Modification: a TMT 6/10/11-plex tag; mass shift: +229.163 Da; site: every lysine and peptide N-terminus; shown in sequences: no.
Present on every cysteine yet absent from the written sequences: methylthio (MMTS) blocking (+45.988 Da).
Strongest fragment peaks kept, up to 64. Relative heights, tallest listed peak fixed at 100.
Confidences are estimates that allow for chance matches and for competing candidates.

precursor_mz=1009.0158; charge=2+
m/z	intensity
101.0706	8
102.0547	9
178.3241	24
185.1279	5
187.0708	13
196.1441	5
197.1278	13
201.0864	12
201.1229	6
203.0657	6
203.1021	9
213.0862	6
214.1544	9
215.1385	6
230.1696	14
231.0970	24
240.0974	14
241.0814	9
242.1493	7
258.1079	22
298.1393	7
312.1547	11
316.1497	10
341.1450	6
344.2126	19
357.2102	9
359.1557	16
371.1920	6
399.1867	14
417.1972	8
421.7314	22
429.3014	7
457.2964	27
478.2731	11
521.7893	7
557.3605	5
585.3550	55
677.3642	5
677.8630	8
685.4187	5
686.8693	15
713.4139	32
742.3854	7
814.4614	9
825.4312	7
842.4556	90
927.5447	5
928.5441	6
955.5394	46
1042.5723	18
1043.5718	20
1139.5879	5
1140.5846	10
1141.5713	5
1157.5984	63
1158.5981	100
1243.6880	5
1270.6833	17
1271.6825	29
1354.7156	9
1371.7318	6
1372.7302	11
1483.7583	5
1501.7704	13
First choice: NLQQEISDLTEQIAEG (confidence 0.99)
Modifications: only the fixed ones
Elemental formula: C82[13C]4H142N21[15N]O33
Mass error: -2.2 ppm
Cleavages seen: 10 of 15
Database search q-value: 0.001
Cleavage: one end was not made by the enzyme
Order not fixed by the main ion series: E11-G16
Interpreted peaks:
immonium Q: 101.0706
immonium E: 102.0547
internal IA: 185.1279
y2-H2O: 187.0708
internal LT-H2O: 197.1278
internal AE: 201.0864
internal IS: 201.1229
internal SD: 203.0657
internal TE-CO: 203.1021
internal TE-H2O: 213.0862
internal LQ-CO: 214.1544
internal LT: 215.1385
cleaved tag: 230.1696
internal TE: 231.0970
internal LQ: 242.1493
y3-H2O: 258.1079
internal ISD-H2O: 298.1393
internal ISD: 316.1497
internal TEQ-H2O: 341.1450
b1: 344.2126
internal TEQ: 359.1557
y4-H2O: 371.1920
internal SDLT: 417.1972
a2: 429.3014
b2: 457.2964
a3: 557.3605
b3: 585.3550
a4: 685.4187
b4: 713.4139
a5: 814.4614
b5-NH3: 825.4312
b5: 842.4556
a6: 927.5447
b6: 955.5394
b7: 1042.5723
b7 iso1: 1043.5718
b8-H2O: 1139.5879
b8: 1157.5984
b9: 1270.6833
b10-NH3: 1354.7156
b10: 1371.7318
b11-NH3: 1483.7583

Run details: The origin of the sample is Mus musculus. Experimental condition: strain: C57BL/6J; material: quadriceps muscle; extract: TiO2 phosphopeptide enrichment (acetyl-lysine flow-through); sex: female; mixed groups: young, aged, aged + Corylin, pooled reference. Proteolytic enzyme: trypsin. Tandem mass spectra were obtained on Orbitrap Fusion Lumos.